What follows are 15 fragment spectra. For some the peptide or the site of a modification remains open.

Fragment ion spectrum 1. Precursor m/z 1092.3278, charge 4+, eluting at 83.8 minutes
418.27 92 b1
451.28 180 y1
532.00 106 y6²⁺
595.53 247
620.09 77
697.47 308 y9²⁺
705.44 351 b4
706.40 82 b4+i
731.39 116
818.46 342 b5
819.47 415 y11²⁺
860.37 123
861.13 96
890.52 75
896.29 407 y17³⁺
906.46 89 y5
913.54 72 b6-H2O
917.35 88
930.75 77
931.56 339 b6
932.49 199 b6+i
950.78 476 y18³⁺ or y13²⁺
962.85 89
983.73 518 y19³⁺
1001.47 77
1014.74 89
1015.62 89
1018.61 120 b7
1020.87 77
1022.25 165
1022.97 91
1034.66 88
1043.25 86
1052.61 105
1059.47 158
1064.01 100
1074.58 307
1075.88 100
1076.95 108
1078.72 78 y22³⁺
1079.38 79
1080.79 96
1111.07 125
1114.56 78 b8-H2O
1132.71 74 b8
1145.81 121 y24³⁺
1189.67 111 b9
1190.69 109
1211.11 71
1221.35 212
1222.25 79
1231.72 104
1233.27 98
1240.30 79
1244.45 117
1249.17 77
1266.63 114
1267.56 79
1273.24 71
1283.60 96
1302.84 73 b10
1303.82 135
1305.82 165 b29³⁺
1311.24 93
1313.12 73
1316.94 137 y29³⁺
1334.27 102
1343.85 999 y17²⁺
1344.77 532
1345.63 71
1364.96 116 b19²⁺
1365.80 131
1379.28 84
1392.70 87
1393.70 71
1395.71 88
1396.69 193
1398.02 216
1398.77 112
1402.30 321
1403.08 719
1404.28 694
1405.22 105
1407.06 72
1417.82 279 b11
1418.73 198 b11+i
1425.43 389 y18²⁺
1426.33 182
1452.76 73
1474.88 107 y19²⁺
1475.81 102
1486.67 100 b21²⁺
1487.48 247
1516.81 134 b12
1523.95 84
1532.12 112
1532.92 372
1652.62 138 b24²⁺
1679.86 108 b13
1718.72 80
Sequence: [+304.2071]-ITADLLSNGIDVYPQK[+304.2071]EFDEDSEDRLVNEK[+304.2071] with an M+1 precursor
Posterior probability: 85%
PTMs: a TMTpro tag on the N-terminus, a TMTpro tag on K16 and a TMTpro tag on K30; Intensity explained: 44%; Source protein: Septin-9 (SEPTIN9, Q9UHD8); Location: 461-490; Residues the ladder does not order: T2-D4, P14-D19, E20-D21, S22-D24, L26-E29

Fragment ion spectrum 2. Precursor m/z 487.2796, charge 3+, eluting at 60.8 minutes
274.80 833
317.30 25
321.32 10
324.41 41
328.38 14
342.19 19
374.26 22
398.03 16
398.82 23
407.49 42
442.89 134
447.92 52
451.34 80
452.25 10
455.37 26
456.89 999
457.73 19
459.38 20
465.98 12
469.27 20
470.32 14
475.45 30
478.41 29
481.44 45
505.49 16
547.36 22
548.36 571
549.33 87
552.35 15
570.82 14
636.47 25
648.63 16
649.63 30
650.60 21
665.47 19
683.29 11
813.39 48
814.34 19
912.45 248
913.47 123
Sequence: none found

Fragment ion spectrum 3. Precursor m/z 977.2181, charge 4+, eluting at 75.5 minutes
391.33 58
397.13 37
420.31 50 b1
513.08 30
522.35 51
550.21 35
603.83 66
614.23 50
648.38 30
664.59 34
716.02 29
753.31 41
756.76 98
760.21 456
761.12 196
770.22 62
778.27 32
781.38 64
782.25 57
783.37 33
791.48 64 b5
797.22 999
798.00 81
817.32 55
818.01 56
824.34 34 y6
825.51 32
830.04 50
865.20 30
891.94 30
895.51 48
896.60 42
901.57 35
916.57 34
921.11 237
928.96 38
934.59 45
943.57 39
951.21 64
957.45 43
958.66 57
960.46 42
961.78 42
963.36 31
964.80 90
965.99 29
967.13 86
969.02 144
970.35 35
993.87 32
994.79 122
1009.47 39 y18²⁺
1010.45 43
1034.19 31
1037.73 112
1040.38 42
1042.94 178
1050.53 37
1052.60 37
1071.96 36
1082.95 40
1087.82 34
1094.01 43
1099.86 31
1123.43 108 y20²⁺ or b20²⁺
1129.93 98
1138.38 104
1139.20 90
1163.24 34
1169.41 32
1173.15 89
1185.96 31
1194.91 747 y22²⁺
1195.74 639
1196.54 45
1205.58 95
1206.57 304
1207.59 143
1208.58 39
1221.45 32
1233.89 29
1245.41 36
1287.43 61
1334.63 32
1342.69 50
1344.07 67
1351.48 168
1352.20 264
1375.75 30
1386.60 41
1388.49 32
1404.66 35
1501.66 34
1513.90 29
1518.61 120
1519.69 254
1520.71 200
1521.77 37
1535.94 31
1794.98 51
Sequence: [+304.2071]-DQTAALLNSAGLGAADLFVLPANC[+45.9877]GSSDGC[+45.9877]EELER with an M+2 precursor
Posterior probability: 30%
Other candidates: [+304.2071]-NGEENK[+304.2071]DDDNVFSSNLPSEPVDISTAMSER with an M+1 precursor (confidence 30%)

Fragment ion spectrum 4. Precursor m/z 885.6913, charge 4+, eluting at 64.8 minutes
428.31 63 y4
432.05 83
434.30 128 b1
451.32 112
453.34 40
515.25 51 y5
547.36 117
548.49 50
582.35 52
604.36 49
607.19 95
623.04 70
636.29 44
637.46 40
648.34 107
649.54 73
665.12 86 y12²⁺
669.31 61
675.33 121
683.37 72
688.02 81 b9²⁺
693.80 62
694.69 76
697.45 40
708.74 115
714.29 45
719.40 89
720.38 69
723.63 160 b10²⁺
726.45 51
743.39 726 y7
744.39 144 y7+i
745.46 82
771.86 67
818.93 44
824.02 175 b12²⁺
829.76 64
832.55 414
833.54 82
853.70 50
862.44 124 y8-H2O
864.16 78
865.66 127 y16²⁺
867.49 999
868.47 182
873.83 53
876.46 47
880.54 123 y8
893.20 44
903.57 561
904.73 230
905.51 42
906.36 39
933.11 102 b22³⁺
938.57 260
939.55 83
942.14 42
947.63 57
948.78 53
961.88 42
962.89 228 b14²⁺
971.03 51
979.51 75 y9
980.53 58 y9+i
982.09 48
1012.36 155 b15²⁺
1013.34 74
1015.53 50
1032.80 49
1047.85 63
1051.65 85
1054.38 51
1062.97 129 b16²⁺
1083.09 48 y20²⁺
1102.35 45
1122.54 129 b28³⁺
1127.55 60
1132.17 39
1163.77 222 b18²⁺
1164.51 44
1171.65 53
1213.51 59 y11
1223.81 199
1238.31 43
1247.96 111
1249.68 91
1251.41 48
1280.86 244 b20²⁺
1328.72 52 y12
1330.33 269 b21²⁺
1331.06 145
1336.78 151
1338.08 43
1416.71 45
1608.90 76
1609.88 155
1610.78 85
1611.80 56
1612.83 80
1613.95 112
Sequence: [+304.2071]-ERPISMINEASNYNVTSDYAVHPMSPVGR with an M+1 precursor
Posterior probability: 95%
PTMs: a TMTpro tag on the N-terminus; Intensity explained: 33%; Source protein: Pleckstrin homology domain-containing family A member 5 (PLEKHA5, Q9HAU0); Location: 116-144; Residues the ladder does not order: R2-E9, S11-N12, Y19-A20, P23-M24, P26-G28

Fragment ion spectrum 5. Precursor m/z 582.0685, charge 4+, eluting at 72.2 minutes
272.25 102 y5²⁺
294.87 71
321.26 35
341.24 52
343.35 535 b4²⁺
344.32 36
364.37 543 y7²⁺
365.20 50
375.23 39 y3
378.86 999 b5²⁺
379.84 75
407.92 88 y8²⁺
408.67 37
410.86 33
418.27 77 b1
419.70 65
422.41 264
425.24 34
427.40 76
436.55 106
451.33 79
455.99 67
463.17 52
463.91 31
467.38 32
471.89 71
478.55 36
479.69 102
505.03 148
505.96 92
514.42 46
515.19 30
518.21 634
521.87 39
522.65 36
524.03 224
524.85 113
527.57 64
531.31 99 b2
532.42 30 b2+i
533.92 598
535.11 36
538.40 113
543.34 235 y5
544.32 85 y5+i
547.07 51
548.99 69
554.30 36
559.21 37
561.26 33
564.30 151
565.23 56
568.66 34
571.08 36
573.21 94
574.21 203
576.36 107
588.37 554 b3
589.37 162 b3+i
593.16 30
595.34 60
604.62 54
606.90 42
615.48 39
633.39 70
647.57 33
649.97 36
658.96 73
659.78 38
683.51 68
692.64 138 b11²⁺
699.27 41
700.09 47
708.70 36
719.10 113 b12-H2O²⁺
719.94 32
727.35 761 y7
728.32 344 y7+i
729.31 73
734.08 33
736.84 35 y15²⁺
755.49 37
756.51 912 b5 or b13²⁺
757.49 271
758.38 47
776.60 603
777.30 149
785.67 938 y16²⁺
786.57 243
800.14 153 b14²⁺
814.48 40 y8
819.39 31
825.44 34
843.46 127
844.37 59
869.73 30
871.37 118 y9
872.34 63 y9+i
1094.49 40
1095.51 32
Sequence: [+304.2071]-LLGPAPGVSWTAGSP[+15.9949]APAEAR
Posterior probability: 70%

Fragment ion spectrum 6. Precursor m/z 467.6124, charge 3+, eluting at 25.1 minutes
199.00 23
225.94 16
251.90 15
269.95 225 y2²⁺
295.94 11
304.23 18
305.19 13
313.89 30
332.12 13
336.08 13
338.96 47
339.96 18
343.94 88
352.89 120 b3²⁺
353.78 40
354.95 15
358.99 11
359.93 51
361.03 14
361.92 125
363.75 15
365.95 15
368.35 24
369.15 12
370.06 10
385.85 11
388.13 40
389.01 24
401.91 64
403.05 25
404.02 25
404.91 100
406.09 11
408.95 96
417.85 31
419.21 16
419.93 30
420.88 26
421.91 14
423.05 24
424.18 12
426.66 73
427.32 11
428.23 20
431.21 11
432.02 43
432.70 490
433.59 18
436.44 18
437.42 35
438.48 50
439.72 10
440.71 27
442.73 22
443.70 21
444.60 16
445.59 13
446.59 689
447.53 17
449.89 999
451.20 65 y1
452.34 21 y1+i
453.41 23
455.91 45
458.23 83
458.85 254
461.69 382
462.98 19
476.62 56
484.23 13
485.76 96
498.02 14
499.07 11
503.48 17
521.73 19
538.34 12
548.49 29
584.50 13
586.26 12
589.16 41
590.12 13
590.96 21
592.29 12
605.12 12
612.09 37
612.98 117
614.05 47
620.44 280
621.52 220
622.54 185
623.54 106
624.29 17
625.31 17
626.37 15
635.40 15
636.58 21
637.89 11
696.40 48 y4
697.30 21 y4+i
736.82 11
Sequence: [+304.2071]-RQDASSK[+304.2071] with an M+1 precursor
Posterior probability: 30%

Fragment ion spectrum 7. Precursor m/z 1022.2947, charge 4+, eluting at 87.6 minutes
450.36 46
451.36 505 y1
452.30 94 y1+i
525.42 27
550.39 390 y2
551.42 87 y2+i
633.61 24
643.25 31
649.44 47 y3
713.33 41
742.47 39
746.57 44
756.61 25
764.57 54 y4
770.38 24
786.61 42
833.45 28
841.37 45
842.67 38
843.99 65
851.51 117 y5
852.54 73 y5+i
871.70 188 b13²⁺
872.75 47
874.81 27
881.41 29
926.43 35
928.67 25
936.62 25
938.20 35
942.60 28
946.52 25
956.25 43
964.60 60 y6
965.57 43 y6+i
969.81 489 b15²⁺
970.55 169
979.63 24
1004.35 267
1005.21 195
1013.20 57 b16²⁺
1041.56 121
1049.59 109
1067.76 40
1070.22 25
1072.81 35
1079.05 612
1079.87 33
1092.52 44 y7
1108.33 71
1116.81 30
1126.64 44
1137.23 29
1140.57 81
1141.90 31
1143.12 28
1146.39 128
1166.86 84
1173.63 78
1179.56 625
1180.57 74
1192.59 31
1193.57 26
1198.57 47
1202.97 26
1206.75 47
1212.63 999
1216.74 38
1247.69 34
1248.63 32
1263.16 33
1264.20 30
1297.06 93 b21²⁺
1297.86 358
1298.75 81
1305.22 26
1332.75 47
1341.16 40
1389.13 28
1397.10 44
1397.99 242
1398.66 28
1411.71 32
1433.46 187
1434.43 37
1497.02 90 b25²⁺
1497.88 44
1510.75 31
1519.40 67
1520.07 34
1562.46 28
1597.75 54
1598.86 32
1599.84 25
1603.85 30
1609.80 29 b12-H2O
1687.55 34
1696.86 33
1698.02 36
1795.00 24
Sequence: [+304.2071]-SEPQFIQLDAHGNPVSPEDQVSLAQQISDVVK[+304.2071] with an M+2 precursor
Posterior probability: 85%
Other candidates: [+304.2071]-SEPQFIQLDAHGN[+0.9840]PVSPEDQVSLAQQISDVVK[+304.2071] with an M+1 precursor (confidence 5%); [+304.2071]-SEPQFIQ[+0.9840]LDAHGNPVSPEDQVSLAQQISDVVK[+304.2071] with an M+1 precursor (confidence 5%)
PTMs: a TMTpro tag on the N-terminus and a TMTpro tag on K32; Intensity explained: 27%; Source protein: Roundabout homolog 1 (ROBO1, Q9Y6N7); Location: 864-895; Residues the ladder does not order: S1-N13, P14-V15, P17-V21, S22-Q25

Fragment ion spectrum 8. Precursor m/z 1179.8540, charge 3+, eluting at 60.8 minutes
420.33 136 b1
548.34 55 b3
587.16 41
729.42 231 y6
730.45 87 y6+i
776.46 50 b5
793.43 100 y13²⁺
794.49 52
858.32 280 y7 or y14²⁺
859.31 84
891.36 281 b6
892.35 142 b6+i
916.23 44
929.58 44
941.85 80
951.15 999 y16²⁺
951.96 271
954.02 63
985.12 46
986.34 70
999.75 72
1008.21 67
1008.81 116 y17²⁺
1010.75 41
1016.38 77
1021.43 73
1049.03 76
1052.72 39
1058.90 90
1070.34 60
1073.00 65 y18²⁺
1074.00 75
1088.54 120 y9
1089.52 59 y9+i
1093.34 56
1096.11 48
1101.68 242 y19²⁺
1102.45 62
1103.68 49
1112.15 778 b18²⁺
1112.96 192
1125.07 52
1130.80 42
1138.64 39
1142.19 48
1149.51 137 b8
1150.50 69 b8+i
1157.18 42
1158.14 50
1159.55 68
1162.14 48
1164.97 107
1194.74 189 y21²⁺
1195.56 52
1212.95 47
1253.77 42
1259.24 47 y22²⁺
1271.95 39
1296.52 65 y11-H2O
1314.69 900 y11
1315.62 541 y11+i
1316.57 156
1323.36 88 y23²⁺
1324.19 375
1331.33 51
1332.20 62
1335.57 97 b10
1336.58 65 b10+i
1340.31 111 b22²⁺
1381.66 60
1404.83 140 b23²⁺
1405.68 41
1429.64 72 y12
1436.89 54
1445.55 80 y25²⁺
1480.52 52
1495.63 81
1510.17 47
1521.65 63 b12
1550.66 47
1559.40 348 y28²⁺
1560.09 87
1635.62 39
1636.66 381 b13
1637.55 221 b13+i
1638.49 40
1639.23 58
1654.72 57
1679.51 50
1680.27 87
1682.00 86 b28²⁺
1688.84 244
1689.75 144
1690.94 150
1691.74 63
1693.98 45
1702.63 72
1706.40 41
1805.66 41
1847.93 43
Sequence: [+304.2071]-DGAVEDEEGEGEDGEERDPETEEPLWASR with an M+1 precursor
Posterior probability: 99%
PTMs: a TMTpro tag on the N-terminus; Intensity explained: 61%; Source protein: Inner nuclear membrane protein Man1 (LEMD3, Q9Y2U8); Location: 214-242; Residues the ladder does not order: G2-A3, G9-E10, G14-E16, P19-E20, T21-E22, P24-S28

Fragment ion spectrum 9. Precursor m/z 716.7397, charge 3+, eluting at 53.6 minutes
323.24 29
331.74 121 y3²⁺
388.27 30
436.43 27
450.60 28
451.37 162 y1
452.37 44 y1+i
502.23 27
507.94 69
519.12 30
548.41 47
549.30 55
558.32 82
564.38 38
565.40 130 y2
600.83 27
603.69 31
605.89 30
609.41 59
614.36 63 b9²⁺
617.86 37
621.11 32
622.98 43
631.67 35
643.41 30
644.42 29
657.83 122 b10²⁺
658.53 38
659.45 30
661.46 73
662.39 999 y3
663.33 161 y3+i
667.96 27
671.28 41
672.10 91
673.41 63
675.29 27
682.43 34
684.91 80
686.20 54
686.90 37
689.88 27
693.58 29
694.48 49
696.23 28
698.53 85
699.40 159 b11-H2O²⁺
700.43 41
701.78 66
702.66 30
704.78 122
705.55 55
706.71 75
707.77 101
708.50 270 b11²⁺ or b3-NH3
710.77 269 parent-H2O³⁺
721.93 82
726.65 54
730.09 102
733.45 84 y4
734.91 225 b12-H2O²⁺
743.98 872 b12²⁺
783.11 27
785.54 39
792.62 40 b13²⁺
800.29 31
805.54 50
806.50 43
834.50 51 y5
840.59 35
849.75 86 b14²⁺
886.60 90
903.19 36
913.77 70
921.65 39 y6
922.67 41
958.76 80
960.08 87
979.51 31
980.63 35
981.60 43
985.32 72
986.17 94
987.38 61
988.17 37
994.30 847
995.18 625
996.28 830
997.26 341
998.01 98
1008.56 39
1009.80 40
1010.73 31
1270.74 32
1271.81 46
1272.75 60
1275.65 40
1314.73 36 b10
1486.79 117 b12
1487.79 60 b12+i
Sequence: [+304.2071]-YSR[+14.0157]GAGLGFSTAPNK[+304.2071]
Posterior probability: 60%

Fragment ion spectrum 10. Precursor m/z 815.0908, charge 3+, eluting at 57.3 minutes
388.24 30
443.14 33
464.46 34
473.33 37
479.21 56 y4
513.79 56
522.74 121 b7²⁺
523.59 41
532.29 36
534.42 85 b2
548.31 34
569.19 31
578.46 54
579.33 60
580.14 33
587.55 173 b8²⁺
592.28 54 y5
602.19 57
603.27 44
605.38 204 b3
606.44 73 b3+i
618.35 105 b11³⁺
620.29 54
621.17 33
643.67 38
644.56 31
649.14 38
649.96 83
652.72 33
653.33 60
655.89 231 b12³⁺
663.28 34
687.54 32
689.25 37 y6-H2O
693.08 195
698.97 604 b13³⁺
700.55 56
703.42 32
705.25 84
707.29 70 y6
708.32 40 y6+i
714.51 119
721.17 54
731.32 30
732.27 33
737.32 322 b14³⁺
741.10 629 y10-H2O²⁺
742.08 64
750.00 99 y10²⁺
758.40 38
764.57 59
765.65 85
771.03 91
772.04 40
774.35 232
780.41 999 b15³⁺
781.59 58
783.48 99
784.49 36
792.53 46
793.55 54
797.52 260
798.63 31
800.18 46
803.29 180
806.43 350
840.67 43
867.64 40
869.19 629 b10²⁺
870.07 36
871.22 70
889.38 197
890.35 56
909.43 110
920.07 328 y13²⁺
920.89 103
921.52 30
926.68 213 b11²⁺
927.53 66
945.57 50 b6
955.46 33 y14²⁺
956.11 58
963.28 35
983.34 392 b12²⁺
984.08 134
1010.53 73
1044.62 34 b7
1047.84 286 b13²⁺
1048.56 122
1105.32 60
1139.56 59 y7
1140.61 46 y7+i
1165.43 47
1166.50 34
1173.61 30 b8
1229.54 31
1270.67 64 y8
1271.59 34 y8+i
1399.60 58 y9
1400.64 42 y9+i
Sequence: TK[+304.2071]APQDVEMK[+304.2071]DLEDES
Posterior probability: 99%
PTMs: a TMTpro tag on K2 and a TMTpro tag on K10; Intensity explained: 57%; Source protein: Uncharacterized protein C11orf98 (C11orf98, E9PRG8); Location: 108-123; Residues the ladder does not order: T1-K2, P4-D6

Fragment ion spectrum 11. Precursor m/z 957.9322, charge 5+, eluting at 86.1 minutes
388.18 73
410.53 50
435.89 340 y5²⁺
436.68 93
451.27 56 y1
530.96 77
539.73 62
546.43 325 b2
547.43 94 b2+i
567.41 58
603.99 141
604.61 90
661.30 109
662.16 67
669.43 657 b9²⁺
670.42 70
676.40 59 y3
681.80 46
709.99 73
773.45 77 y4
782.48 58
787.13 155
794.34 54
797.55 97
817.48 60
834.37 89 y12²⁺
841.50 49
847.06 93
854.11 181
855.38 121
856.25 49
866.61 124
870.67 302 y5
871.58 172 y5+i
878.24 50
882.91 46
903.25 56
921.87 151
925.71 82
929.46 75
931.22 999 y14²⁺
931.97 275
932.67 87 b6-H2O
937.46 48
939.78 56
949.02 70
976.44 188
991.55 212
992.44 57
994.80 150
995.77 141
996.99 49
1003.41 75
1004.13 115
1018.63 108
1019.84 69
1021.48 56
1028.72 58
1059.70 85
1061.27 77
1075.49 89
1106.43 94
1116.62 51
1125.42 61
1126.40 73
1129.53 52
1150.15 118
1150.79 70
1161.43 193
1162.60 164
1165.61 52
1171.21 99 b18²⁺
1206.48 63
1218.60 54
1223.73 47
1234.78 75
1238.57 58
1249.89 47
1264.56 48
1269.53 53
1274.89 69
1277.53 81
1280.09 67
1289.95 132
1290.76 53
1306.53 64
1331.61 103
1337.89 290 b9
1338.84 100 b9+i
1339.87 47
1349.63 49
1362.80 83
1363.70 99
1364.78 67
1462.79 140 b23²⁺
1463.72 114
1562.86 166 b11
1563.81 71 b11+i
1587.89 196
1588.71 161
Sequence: [+304.2071]-LQPPPLQQMPQPPTQQQVTILQQPPPLQAMQQPPPQK[+304.2071] with an M+1 precursor
Posterior probability: 85%
PTMs: a TMTpro tag on the N-terminus and a TMTpro tag on K37; Intensity explained: 36%; Source protein: TOX high mobility group box family member 4 (TOX4, O94842); Location: 443-479; Residues the ladder does not order: L1-Q2, P3-M9, P10-Q11, P12-V18, T19-Q23, P26-Q32, P35-Q36

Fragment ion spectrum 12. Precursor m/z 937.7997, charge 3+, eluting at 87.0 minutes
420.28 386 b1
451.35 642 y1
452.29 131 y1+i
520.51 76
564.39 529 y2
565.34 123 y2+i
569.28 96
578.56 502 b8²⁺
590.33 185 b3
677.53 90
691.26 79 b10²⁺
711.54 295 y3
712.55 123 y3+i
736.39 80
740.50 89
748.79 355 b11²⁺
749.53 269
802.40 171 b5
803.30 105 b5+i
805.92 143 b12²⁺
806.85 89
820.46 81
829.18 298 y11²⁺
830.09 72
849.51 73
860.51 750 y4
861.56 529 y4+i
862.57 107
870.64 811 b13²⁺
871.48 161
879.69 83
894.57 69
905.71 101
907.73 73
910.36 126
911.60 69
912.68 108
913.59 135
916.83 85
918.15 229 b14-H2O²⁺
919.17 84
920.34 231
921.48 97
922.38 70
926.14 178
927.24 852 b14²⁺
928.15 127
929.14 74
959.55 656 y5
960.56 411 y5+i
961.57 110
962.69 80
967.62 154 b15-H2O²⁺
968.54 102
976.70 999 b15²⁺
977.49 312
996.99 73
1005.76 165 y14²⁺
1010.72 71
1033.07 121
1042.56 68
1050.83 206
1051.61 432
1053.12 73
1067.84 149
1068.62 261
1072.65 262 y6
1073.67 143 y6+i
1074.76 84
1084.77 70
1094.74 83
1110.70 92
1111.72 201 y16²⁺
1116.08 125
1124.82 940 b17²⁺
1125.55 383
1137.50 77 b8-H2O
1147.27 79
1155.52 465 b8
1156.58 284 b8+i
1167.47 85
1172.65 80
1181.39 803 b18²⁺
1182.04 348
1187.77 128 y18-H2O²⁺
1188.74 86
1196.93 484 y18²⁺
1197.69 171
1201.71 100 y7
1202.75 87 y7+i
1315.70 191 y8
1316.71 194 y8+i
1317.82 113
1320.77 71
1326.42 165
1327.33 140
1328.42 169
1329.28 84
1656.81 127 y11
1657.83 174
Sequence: [+304.2071]-N[+0.9840]GLPDHTDPEDNEIVC[+45.9877]FLK[+304.2071]
Posterior probability: 95%
PTMs: a TMTpro tag on the N-terminus, deamidation on N1, methylthio (MMTS) blocking on C16 and a TMTpro tag on K19; Intensity explained: 65%; Source protein: GTPase-activating protein and VPS9 domain-containing protein 1 (GAPVD1, Q14C86); Location: 1145-1163; Residues the ladder does not order: G2-L3, P4-D5, H6-D8, P9-E10

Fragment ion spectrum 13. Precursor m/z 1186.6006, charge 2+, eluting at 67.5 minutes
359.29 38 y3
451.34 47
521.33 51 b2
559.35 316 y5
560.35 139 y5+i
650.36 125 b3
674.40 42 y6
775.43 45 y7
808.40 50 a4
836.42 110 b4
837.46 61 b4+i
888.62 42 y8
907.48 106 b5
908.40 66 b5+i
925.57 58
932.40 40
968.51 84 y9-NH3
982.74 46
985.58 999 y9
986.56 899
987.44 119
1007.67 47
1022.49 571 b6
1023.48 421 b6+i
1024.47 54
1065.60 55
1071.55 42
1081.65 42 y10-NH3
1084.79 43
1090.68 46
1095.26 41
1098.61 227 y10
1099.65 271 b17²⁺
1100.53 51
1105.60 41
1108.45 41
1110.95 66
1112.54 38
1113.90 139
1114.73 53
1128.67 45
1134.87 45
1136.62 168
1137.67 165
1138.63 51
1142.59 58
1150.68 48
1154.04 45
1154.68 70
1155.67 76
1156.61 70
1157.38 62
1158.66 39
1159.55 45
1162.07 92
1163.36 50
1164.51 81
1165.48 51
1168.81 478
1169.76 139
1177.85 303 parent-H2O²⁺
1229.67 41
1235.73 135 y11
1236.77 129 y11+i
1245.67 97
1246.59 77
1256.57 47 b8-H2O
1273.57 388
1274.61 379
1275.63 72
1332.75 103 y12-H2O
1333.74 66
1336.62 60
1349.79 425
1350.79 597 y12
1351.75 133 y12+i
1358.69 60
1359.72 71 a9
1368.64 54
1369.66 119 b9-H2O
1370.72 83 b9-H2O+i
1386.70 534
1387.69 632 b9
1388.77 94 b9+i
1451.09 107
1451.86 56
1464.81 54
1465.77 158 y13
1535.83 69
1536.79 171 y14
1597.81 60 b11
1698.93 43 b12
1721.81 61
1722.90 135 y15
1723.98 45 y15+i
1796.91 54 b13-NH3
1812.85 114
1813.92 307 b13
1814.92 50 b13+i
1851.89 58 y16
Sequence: [+304.2071]-SEEWADN[+0.9840]HLPLTDAELAR
Posterior probability: 85%
Other candidates: [+304.2071]-SEEWADNHLPLTDAELAR with an M+1 precursor (confidence 5%)
PTMs: a TMTpro tag on the N-terminus and deamidation on N7; Intensity explained: 53%; Source protein: Perilipin-3 (PLIN3, O60664); Location: 196-213; Residues the ladder does not order: S1-E2, A14-E15, L16-A17

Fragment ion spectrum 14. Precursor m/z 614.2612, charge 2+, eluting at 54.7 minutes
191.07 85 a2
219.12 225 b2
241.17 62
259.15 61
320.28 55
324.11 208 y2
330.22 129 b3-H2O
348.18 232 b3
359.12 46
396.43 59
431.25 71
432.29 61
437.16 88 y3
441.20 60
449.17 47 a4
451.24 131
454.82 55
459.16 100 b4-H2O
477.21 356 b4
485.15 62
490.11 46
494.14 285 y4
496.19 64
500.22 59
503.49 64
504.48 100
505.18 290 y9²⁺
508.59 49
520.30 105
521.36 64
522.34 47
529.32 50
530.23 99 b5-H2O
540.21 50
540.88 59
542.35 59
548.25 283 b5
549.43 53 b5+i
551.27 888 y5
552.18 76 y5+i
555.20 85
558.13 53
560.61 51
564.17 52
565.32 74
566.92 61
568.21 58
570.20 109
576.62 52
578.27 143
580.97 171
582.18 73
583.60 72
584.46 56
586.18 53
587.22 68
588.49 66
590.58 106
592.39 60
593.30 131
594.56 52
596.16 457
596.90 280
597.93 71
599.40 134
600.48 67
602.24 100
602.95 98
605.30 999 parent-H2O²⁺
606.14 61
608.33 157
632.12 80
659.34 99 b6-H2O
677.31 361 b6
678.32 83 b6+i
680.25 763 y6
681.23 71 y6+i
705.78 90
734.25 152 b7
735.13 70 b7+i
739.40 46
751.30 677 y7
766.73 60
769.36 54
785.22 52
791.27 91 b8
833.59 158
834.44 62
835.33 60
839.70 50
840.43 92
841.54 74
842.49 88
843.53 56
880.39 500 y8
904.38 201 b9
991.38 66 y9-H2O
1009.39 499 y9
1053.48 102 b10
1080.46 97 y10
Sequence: FAEEAEGGLC[+45.9877]R
Posterior probability: 99%
PTMs: methylthio (MMTS) blocking on C10; Intensity explained: 60%; Source protein: Striated muscle preferentially expressed protein kinase (SPEG, Q15772); Location: 916-926; Residues the ladder does not order: none

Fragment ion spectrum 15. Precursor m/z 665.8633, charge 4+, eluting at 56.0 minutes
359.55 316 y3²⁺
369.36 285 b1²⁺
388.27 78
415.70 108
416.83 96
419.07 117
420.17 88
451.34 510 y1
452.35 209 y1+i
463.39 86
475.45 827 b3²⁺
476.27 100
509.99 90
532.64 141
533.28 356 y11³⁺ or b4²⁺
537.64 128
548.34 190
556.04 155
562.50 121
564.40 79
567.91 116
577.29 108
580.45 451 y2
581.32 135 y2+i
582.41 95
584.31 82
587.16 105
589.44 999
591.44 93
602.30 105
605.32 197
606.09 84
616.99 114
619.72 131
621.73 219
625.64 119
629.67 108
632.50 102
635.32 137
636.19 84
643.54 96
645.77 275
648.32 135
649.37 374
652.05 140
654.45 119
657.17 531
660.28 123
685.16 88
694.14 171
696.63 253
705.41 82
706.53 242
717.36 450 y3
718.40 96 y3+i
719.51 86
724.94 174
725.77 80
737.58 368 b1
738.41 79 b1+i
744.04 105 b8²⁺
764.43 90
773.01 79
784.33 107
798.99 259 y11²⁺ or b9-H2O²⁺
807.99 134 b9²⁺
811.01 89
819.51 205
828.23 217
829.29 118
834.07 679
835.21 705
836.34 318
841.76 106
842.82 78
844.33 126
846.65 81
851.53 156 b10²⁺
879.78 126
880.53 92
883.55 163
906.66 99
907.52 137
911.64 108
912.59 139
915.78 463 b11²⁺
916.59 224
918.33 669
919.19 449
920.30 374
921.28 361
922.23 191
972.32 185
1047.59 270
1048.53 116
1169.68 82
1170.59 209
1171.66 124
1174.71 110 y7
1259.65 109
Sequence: [+304.2071]-K[+304.2071]VLDAN[+0.9840]SC[+45.9877]QSELHEK[+304.2071]
Posterior probability: 80%
Other candidates: [+304.2071]-K[+304.2071]VLDANSC[+45.9877]Q[+0.9840]SELHEK[+304.2071] (confidence 10%)
Source protein: Serine/threonine-protein kinase MARK2 (MARK2, Q7KZI7); Location: 716-730

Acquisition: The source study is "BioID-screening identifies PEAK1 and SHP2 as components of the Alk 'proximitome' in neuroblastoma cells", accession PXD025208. The sample material stems from Homo sapiens. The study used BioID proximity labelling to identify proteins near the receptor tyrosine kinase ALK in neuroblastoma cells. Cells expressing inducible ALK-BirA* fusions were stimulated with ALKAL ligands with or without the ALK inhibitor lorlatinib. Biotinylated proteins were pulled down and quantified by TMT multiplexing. Streptavidin pull-down of biotinylated proteins, on-bead LysC/trypsin digestion, TMTpro 16-plex labelling, high-pH reversed-phase fractionation into 5 fractions; nanoLC C18 on Orbitrap Fusion Lumos, SPS-MS3 reporter quantitation. Conditions of this sample: strain: neuroblastoma cell line expressing inducible ALK-BirA*; material: cells; extract: streptavidin pull-down of biotinylated proteins. Proteolytic enzyme: trypsin. Instrument: Orbitrap Fusion Lumos; fragmentation: CID. The fragment scans are low resolution (about ±0.5 m/z).